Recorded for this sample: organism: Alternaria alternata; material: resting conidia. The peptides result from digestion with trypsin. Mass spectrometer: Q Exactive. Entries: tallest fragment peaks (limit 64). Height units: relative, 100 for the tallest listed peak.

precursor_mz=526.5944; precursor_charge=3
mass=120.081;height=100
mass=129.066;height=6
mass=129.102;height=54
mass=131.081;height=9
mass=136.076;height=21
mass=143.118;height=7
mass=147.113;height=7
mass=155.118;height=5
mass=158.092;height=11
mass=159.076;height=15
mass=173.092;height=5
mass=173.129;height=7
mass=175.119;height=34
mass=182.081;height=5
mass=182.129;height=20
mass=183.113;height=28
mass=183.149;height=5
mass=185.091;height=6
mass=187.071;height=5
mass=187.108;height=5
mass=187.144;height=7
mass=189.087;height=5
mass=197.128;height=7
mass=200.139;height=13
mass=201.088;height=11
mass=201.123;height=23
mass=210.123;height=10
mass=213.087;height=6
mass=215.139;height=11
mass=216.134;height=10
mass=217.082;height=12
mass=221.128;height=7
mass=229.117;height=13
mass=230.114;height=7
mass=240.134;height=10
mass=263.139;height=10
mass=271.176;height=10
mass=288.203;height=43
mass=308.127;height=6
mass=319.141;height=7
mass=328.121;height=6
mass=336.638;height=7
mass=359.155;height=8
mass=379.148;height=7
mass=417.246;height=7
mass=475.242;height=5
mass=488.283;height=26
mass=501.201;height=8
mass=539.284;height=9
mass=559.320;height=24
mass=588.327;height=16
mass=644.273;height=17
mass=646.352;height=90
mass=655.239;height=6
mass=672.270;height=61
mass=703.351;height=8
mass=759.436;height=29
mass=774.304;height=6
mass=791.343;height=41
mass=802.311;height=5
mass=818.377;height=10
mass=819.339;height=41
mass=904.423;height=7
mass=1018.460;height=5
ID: DRDNNGFISAAELR
Reliability: very strong, 99%
Formula: C65H104N22O24 | Calculated monoisotopic mass: 1576.7594 Da | Error: +1.3 ppm | Share of listed intensity explained: 67% | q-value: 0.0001 | Neutral mass: 1576.761 Da | Specificity: one end was not made by the enzyme
What each peak is: imm(F) 120.081, y6 646.352, b6 672.270, y2 288.203, b7 819.339, a7 791.343, y1 175.119, y7 759.436, internal IS-H2O 183.113, y4 488.283, y5 559.320, internal IS 201.123, a6 644.273, internal SA 159.076, internal AE 201.088, y1-NH3 158.092, y2-NH3 271.176, internal SA-CO 131.081, y10²⁺ 539.284, internal SAAE 359.155, b4 501.201, internal SAA 230.114, y3 417.246, internal NGF 319.141, b6²⁺ 336.638, internal IS-CO 173.129, b6-NH3 655.239, b5²⁺ 308.127, b7-NH3 802.311, internal AE-CO 173.092